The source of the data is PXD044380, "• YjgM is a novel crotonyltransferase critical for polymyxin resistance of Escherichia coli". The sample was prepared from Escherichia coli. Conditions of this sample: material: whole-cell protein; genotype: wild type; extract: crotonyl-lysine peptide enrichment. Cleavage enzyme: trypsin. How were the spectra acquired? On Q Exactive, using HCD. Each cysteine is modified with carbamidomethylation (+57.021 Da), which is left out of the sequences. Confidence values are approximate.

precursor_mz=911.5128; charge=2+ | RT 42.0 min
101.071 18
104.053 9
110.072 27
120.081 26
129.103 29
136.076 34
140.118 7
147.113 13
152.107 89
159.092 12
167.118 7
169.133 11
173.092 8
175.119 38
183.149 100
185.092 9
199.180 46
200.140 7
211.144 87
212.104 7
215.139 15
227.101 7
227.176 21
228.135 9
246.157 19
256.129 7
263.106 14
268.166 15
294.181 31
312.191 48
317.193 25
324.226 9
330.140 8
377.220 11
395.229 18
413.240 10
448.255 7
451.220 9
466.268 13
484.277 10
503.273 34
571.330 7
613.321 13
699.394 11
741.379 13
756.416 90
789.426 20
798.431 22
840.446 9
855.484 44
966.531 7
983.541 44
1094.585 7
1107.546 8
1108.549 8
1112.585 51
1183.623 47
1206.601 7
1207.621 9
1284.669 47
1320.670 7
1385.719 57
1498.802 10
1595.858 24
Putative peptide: LIPLTTAEQVGK[Crotonyl]WAAR, probability 0.99
Modifications: crotonylation on K12 | Molecular formula: C84H136N22O23 | Theoretical neutral mass: 1821.0149 Da | Mass error: -2.1 ppm | Intensity explained: 70% | Bonds covered: 14 of 15 | Taxon: Escherichia coli
Peaks accounted for:
101.071 18 imm. Q
104.053 9 unknown
110.072 27 unknown
120.081 26 unknown
129.103 29 unknown
136.076 34 unknown
140.118 7 unknown
147.113 13 unknown
152.107 89 unknown
159.092 12 imm. W
167.118 7 unknown
169.133 11 unknown
173.092 8 internal TA
175.119 38 y1
183.149 100 internal IP-CO
185.092 9 unknown
199.180 46 a2
200.140 7 internal QV-CO
211.144 87 internal IP
212.104 7 unknown
215.139 15 internal LT
227.101 7 unknown
227.176 21 b2
228.135 9 internal QV
246.157 19 y2
256.129 7 unknown
263.106 14 unknown
268.166 15 unknown
294.181 31 internal PLT-H2O
312.191 48 internal PLT
317.193 25 y3
324.226 9 b3
330.140 8 unknown
377.220 11 unknown
395.229 18 unknown
413.240 10 internal PLTT
448.255 7 unknown
451.220 9 unknown
466.268 13 unknown
484.277 10 internal PLTTA
503.273 34 y4
571.330 7 unknown
613.321 13 internal PLTTAE
699.394 11 y5
741.379 13 unknown
756.416 90 y6
789.426 20 y14-H2O++
798.431 22 y14++
840.446 9 unknown
855.484 44 y7
966.531 7 unknown
983.541 44 y8
1094.585 7 y9-H2O
1107.546 8 unknown
1108.549 8 unknown
1112.585 51 y9
1183.623 47 y10
1206.601 7 unknown
1207.621 9 unknown
1284.669 47 y11
1320.670 7 unknown
1385.719 57 y12
1498.802 10 y13
1595.858 24 y14